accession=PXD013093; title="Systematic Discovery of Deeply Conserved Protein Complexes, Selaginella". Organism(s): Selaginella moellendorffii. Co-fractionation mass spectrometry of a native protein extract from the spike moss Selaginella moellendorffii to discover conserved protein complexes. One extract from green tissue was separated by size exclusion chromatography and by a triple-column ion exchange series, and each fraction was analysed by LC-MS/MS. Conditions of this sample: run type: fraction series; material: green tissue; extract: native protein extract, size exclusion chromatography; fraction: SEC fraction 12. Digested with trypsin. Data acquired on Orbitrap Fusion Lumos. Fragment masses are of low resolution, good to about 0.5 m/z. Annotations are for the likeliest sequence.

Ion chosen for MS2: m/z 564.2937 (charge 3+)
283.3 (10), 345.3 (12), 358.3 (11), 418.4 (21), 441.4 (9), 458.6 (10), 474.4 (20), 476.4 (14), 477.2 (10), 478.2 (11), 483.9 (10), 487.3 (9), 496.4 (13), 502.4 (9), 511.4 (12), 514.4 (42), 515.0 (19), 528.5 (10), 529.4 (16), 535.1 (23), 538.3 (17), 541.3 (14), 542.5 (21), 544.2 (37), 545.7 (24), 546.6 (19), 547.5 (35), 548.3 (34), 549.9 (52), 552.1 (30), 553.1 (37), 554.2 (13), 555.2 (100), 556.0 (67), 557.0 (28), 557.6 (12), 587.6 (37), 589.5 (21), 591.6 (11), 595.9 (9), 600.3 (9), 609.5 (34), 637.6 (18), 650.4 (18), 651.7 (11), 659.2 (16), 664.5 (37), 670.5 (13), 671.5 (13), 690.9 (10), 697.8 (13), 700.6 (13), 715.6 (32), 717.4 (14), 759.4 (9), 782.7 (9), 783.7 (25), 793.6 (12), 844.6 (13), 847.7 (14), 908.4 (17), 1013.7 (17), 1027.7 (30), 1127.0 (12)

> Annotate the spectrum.
y3 +NER (418.4), y4++ +F (283.3), y5 +V (664.5), y6 +E (793.6), y7 +D (908.4), y8++ +I (511.4), b5 (557.6), b6 +I (670.5), b7 +I (783.7), b9 +DE (1027.7), b9++ (514.4), b11++ +VF (637.6), b10-H2O++ (555.2)

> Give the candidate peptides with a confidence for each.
{"KALDEIIDEVFNER": "99%"}